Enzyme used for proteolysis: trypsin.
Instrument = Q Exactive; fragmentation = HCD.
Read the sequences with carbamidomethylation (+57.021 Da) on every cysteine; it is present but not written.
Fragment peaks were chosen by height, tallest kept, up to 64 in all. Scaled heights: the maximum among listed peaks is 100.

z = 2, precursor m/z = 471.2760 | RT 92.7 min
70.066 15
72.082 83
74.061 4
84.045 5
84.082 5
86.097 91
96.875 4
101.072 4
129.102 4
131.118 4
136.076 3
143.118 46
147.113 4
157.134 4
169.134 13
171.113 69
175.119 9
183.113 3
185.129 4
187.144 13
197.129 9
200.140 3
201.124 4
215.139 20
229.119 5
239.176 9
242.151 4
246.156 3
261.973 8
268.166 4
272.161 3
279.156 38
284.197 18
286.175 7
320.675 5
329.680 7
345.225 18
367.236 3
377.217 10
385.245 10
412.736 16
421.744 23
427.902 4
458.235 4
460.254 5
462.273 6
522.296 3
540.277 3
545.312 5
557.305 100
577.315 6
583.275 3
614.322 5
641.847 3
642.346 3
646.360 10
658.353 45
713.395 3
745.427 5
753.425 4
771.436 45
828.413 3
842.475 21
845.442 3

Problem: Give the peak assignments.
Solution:
175.119: y1 +R
345.225: y3 +AV
460.254: y4 +D
557.305: y5 +P
279.156: y5²⁺
658.353: y6 +T
329.680: y6²⁺
771.436: y7 +L
842.475: y8 +A
421.744: y8²⁺
171.113: b2 +VA
284.197: b3 +L
385.245: b4 +T
540.277: y5-NH3
320.675: y6-H2O²⁺
753.425: y7-H2O
377.217: y7-H2O²⁺
412.736: y8-H2O²⁺
367.236: b4-H2O
143.118: a2
462.273: precursor-H2O²⁺
157.134: int. AL-CO
185.129: int. AL
187.144: int. LT-CO
197.129: int. LT-H2O
215.139: int. LT
268.166: int. ALT-H2O
286.175: int. ALT
70.066: Imm-P
72.082: Imm-V
74.061: Imm-T
86.097: Imm-L/I

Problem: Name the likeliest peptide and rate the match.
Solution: VALTPDAVR
Confidence in the match: 0.99
Lower-ranked matches: none close

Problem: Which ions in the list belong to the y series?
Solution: y1, y3, y4, y5, y6, y7 and y8.

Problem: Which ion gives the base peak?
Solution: The peak at m/z 557.305 is y5: the last 5 residues (PDAVR), charge 1+.